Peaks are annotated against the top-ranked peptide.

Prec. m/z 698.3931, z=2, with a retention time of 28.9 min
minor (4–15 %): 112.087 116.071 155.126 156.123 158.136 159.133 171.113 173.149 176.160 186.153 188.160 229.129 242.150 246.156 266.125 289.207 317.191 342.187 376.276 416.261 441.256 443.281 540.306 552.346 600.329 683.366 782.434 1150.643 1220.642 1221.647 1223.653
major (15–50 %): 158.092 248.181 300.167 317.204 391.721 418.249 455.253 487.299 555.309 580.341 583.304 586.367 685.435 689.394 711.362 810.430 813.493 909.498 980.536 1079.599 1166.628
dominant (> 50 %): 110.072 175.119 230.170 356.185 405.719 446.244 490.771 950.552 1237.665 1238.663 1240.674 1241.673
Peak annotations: 110.072 [imm H], 112.087 [imm R-NH3], 158.092 [y(1)-NH3], 171.113 [internal VA], 175.119 [y(1)], 229.129 [y(2)-NH3], 230.170 [cleaved tag], 242.150 [internal AVA], 246.156 [y(2)], 266.125 [internal HQ], 289.207 [a(1)], 300.167 [y(3)-NH3], 317.191 [y(3)], 317.204 [b(1)], 405.719 [b(5)²⁺], 416.261 [y(4)], 418.249 [a(2)], 446.244 [b(2)], 455.253 [b(6)²⁺], 487.299 [y(5)], 490.771 [b(7)²⁺], 540.306 [b(8)²⁺], 555.309 [a(3)], 583.304 [b(3)], 586.367 [y(6)], 683.366 [a(4)], 685.435 [y(7)], 689.394 [prec-H2O²⁺], 711.362 [b(4)], 782.434 [a(5)], 810.430 [b(5)], 813.493 [y(8)], 909.498 [b(6)], 950.552 [y(9)], 980.536 [b(7)], 1079.599 [b(8)], 1150.643 [b(9)]
Best hit: [TMT6plex]-SEHQVVAVAAR (secure)
Mods: a TMT 6/10/11-plex tag on the N-terminus
Calculated mass: 1394.7833 Da
Backbone bonds with an ion: 10 of 10
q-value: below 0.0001
Source protein: Trans-1,2-dihydrobenzene-1,2-diol dehydrogenase (DHDH, A0A5F5PQ51)
Species: Equus caballus
Residues the ladder does not order: none

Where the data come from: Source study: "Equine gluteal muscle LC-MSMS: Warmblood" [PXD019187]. The material is from Equus caballus. Proteins were proteolysed with trypsin. The data come from Q Exactive HF.